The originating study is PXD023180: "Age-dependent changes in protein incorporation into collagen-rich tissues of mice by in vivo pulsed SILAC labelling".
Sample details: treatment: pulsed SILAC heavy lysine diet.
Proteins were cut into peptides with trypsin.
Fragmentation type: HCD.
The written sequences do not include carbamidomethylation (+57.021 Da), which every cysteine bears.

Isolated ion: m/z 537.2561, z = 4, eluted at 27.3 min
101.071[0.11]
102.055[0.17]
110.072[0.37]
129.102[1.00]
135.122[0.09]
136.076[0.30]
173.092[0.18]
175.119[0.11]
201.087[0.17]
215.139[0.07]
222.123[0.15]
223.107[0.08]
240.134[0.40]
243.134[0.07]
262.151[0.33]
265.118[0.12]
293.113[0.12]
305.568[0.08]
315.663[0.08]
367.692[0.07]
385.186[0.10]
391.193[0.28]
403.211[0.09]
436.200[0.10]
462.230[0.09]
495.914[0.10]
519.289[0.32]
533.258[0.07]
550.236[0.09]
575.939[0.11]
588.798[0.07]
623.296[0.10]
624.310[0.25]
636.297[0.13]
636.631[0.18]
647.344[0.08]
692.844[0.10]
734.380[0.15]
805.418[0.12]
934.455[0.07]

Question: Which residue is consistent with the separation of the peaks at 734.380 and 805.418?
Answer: The step is 71.038; alanine (A) has residue mass 71.037 and matches it.

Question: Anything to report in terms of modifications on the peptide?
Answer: Yes. Modification entry: cyclisation to pyroglutamate on the N-terminus.

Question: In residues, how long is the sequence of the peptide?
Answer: Residues: 18.

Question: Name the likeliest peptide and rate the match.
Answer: [Gln->pyro-Glu]-QKYEETHAELEASQKESR
Confidence: 99%

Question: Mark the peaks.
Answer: 175.12 (y1); 262.15 (y2); 391.19 (y3); 519.29 (y4); 647.34 (y5); 734.38 (y6); 367.69 (y6 2+); 805.42 (y7); 403.21 (y7 2+); 934.46 (y8); 588.80 (y10 2+); 624.31 (y11 2+); 692.84 (y12 2+); 462.23 (y12 3+); 495.91 (y13 3+); 636.30 (y16 3+); 240.13 (b2); 550.24 (b9 2+); 315.66 (y5-NH3 2+); 222.12 (b2-H2O); 223.11 (b2-NH3); 385.19 (b3-H2O); 173.09 (AE-CO internal); 201.09 (AE internal); 215.14 (EL-CO internal); 243.13 (EL internal); 265.12 (YE-CO internal); 293.11 (YE internal); 101.07 (imm Q); 102.06 (imm E); 110.07 (imm H); 136.08 (imm Y); 636.63 (y16 3+ isotope)

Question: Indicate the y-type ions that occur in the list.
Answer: y1, y2, y3, y4, y5, y6, y7, y8, y10, y11, y12, y13 and y16.

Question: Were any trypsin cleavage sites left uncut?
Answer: 2 altogether: after K2 and K15.

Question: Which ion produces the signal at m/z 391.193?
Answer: It is y3 at m/z 391.193: the last 3 residues (ESR), charge 1+.